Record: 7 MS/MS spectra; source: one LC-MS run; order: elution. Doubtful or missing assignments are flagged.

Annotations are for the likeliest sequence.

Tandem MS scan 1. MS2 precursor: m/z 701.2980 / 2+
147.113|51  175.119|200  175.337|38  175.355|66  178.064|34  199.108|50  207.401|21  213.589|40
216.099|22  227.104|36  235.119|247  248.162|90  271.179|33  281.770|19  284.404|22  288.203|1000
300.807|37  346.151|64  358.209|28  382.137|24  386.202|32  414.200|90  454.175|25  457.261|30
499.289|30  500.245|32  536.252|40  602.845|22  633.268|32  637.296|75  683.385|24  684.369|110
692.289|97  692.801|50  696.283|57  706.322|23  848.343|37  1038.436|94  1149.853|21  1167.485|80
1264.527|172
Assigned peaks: y1 +K at 147.113, y2 +T at 248.162, y4 +C[Carbamidomethyl]Q at 536.252, y5 +C[Carbamidomethyl] at 696.283, y8 +S[Formyl]NL at 1038.436, y9 +E at 1167.485, y10 +P at 1264.527, b2 +HP at 235.119, b6 at 706.322, y3-H2O at 358.209, b3-H2O at 346.151, b7-H2O at 848.343, precursor-H2O++ at 692.289
Match: HPES[Formyl]NLC[Carbamidomethyl]C[Carbamidomethyl]QTK
Posterior probability: 85%
Not ruled out: anything else, 15%
PTMs: formylation on S4, carbamidomethylation on C7 and carbamidomethylation on C8 | Precursor neutral mass: 1400.581 Da | Residues the ladder does not order: S4-L6, C8-Q9

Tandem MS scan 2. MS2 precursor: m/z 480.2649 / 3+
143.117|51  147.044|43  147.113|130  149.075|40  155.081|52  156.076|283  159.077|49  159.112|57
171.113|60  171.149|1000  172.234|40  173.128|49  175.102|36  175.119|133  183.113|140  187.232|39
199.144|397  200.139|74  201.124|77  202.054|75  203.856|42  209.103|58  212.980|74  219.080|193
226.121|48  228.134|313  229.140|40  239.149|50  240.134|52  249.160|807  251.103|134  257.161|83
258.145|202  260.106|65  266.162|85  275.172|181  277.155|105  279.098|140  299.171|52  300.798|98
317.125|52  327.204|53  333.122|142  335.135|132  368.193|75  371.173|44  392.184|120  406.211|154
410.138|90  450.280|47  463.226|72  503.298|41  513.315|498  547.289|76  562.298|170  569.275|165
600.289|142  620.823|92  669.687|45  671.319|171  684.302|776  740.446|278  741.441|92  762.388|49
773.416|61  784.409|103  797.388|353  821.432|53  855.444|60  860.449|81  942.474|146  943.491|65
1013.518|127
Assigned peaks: y2 +YH[Oxidation] at 335.135, y3 +K at 463.226, y4 +H at 600.289, y5 +A at 671.319, y6 +L at 784.409, y7 +A at 855.444, y8 +S at 942.474, y9 +A at 1013.518, y12++ +AGV at 620.823, b2 +VV at 199.144, b4 +AG at 327.204, y2-H2O at 317.125, a2 at 171.149, internal VAG at 228.134, internal VAS-H2O at 240.134, internal VAS at 258.145, internal AGVA at 299.171, internal LAHK at 450.280, internal VAG isotope at 229.140
Match: VVAGVASALAHKYH[Oxidation]
Posterior probability: 60%
Not ruled out: anything else, 40%
Precursor neutral mass: 1437.773 Da

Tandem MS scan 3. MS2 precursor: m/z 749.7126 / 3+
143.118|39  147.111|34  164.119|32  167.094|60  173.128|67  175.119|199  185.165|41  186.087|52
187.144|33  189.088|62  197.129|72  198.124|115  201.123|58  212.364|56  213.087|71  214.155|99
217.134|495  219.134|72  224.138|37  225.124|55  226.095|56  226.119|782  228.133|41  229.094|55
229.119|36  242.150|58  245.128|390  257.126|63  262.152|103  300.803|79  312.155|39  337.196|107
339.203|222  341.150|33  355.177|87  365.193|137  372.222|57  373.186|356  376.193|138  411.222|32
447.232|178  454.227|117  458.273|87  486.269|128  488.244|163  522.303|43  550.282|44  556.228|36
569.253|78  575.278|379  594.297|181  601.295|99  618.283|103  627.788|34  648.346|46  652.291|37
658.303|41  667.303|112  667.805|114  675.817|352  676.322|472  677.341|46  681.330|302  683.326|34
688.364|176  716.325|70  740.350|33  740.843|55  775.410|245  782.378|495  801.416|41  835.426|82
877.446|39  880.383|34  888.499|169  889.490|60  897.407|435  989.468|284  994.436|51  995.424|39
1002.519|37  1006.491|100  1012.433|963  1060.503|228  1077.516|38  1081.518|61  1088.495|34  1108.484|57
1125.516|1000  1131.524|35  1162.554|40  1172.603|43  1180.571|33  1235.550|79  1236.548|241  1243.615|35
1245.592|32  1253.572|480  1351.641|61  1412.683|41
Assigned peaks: no ion series assigned
Match: no confident match
Precursor neutral mass: 2246.116 Da

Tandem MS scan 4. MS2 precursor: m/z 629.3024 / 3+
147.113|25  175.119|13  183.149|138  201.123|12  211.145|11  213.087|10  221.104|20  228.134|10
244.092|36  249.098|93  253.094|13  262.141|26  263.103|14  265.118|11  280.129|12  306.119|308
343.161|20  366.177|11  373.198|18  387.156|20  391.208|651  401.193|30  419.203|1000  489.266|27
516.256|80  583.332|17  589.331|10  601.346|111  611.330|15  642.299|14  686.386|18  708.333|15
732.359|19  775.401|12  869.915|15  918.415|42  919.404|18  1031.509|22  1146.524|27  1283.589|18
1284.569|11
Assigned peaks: y1 +K at 147.113, y2 +D at 262.141, y5 +GGI at 489.266, y7 +NE at 732.359, y9 +GE at 918.415, y10 +I at 1031.509, y10++ at 516.256, y11 +D at 1146.524, y12 +H at 1283.589, y12++ at 642.299, y16++ at 869.915, b2 +FN[Deamidated] at 263.103, b7-H2O++ at 419.203, internal QV at 228.134, internal N[Deamidated]Q at 244.092, internal HD at 253.094, internal N[Deamidated]QV at 343.161, internal LHD at 366.177
Match: FN[Deamidated]QVLHDIGENEGGIDK
Posterior probability: 98%
PTMs: deamidation on N2 | Precursor neutral mass: 1884.885 Da | Residues the ladder does not order: Q3-L5, G9-E10, N11-E12, G13-I15

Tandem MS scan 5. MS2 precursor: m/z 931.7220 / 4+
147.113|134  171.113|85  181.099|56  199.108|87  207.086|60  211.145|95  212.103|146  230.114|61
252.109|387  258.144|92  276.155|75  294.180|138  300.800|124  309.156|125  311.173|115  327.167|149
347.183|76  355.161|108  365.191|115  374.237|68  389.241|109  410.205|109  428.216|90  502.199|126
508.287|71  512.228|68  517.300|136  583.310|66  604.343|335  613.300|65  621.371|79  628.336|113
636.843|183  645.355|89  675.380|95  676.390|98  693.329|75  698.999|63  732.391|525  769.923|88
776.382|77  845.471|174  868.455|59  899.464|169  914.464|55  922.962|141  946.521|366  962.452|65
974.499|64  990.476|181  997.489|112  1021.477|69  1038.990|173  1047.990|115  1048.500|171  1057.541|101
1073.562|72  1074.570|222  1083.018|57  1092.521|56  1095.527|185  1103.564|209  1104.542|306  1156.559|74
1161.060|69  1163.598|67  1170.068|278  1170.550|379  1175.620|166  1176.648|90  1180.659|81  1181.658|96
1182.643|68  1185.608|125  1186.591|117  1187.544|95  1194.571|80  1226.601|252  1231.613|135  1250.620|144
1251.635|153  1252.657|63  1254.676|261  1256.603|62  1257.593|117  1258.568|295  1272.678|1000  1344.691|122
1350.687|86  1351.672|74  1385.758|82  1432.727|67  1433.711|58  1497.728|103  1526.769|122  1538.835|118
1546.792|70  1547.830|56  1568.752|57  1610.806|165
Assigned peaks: y1 +K at 147.113, y2 +E at 276.155, y3 +I at 389.241, y5 +GA at 517.300, y6 +Q at 645.355, y7 +S at 732.391, y8 +I at 845.471, y9 +T at 946.521, y10 +Q at 1074.570, y11 +T at 1175.620, y12 +P at 1272.678, y12++ at 636.843, y13 +L at 1385.758, b5 at 508.287, b6 +I at 621.371, b9 +SEH at 974.499, b10 +V at 1073.562, b15 at 1526.769, b20++ at 997.489, b21++ +T at 1047.990, b21+++ at 698.999, b22++ +L at 1104.542, b23++ +M at 1170.068, b24++ +L at 1226.601, y2-H2O at 258.144, y6-NH3 at 628.336, y10-NH3 at 1057.541, y12-H2O at 1254.676, b21-H2O++ at 1038.990, b22-H2O++ at 1095.527, b23-H2O++ at 1161.060, internal PT-CO at 171.113, internal PT-H2O at 181.099, internal PT at 199.108, internal LP at 211.145, internal TQ-H2O at 212.103, internal TQ at 230.114, internal PTQ-H2O at 309.156, internal PTQ at 327.167, internal AGVH at 365.191, internal PTQT at 428.216, b21++ isotope at 1048.500
Match: VISHAISEHVED[Dehydrated]AGVHSGDATLMLPTQTISQGAIEK
Posterior probability: 40%
Not ruled out: VISHAISEHVEDAGVHSGD[Dehydrated]ATLMLPTQTISQGAIEK, 20%; VISHAISEHVEDAGVHSGDAT[Dehydrated]LMLPTQTISQGAIEK, 10%; VISHAISEHVE[Dehydrated]DAGVHSGDATLMLPTQTISQGAIEK, 10%; anything else, 20%
The site of the modification is ambiguous.
Precursor neutral mass: 3722.859 Da

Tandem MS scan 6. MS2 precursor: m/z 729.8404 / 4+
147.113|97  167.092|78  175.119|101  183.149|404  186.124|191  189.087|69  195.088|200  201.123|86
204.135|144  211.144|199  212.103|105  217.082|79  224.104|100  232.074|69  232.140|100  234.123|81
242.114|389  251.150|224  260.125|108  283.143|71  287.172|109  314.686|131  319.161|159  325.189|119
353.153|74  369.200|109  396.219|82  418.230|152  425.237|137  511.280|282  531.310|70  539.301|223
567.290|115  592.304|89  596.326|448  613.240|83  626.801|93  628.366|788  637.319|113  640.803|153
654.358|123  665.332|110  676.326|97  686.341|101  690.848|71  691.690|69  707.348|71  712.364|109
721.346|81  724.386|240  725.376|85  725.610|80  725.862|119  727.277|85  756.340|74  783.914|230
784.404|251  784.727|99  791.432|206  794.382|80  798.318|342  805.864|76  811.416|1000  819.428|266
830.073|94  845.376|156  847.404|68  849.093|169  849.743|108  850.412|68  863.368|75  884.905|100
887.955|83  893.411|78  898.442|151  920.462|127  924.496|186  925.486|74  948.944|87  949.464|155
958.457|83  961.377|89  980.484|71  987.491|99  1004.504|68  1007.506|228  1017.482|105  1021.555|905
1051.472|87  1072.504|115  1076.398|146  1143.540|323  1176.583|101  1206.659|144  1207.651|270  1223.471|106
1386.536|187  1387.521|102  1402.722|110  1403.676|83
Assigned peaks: y1 +K at 147.113, y2 +G at 204.135, y3 +D at 319.161, y4 +V at 418.230, y5 +L at 531.310, y6 +P at 628.366, y6++ at 314.686, y7 +Y at 791.432, y7++ at 396.219, y8 +E at 920.462, y9 +S at 1007.506, y11++ +LA at 596.326, y13 +PN at 1402.722, b3 +GTH[Carbamidomethyl] at 353.153, b5 +ME at 613.240, b6 +N at 727.277, b7 +A at 798.318, b8 +Y at 961.377, b9 +D at 1076.398, b10 +F at 1223.471, b11 +Y at 1386.536, b14++ +KPN at 863.368, y2-H2O at 186.124, y20-H2O++ at 1143.540, internal PNL at 325.189, internal PLVD at 425.237
Match: GTH[Carbamidomethyl]MENAYDFYKPNLASEYPLVDGK
Posterior probability: 55%
Not ruled out: [Carbamidomethyl]-GTHMENAYDFYKPNLASEYPLVDGK, 15%; anything else, 30%
The site of the modification is ambiguous.
Precursor neutral mass: 2915.332 Da

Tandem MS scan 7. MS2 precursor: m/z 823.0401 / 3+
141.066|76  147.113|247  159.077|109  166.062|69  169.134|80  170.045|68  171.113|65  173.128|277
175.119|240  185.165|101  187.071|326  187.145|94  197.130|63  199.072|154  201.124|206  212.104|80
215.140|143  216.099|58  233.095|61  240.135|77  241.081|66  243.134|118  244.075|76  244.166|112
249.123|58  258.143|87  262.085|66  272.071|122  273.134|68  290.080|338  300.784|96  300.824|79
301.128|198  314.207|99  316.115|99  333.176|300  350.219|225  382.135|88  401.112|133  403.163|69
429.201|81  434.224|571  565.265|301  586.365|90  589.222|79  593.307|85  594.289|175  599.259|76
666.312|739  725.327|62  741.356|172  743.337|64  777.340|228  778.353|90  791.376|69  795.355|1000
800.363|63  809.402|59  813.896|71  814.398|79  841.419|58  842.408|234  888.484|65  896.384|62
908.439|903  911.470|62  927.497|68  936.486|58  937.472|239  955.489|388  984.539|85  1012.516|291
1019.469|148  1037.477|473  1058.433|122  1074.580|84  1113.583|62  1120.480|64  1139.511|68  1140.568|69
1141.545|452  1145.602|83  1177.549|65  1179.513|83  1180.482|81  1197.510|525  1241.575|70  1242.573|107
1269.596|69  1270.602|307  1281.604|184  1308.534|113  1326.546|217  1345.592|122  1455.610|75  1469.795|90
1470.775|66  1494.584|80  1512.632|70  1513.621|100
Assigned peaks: y1 +K at 147.113, y3 +GE at 333.176, y4 +T at 434.224, y5 +M at 565.265, y6 +T at 666.312, y7 +E at 795.355, y8 +L at 908.439, y9 +E at 1037.477, y10 +C[Carbamidomethyl] at 1197.510, y10++ at 599.259, y11 +E at 1326.546, y12 +E at 1455.610, y13 +G at 1512.632, b3 +VIH at 350.219, b5 +N[Deamidated]E at 594.289, b6 +F at 741.356, b7 +T at 842.408, b8 +L at 955.489, b9 +G at 1012.516, b10 +E at 1141.545, b11 +E at 1270.602, y2-H2O at 258.143, y7-H2O at 777.340, y9-H2O at 1019.469, y10-H2O at 1179.513, y10-NH3 at 1180.482, y11-H2O at 1308.534, b8-H2O at 937.472, a2 at 185.165, a8 at 927.497, internal TG-H2O at 141.066, internal TG at 159.077, internal LG at 171.113, internal GE at 187.071, internal TL-CO at 187.145, internal TL-H2O at 197.130, internal TL at 215.140, internal TM at 233.095, internal EL at 243.134, internal FT at 249.123, internal EC[Carbamidomethyl]-CO at 262.085, internal EC[Carbamidomethyl]-H2O at 272.071, internal EC[Carbamidomethyl] at 290.080, internal GEE at 316.115, internal HN[Deamidated]E at 382.135, internal C[Carbamidomethyl]EL at 403.163, internal LGEE at 429.201
Match: VIHN[Deamidated]EFTLGEEC[Carbamidomethyl]ELETMTGEK
Posterior probability: 95%
PTMs: deamidation on N4 and carbamidomethylation on C12 | Precursor neutral mass: 2466.098 Da | Residues the ladder does not order: V1-H3, N4-E5, G19-E20

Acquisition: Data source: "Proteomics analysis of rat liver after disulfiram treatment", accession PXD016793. Sample: Rattus norvegicus. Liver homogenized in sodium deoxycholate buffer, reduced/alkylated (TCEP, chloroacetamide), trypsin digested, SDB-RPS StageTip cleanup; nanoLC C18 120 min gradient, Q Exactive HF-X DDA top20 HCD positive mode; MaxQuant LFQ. The sample: strain: Sprague-Dawley; material: liver; treatment: none (standard diet alone); dose: 0 mg/kg body weight; medium: standard diet; time: 12 weeks. The enzyme used for digestion was trypsin. MS/MS fragmentation: HCD.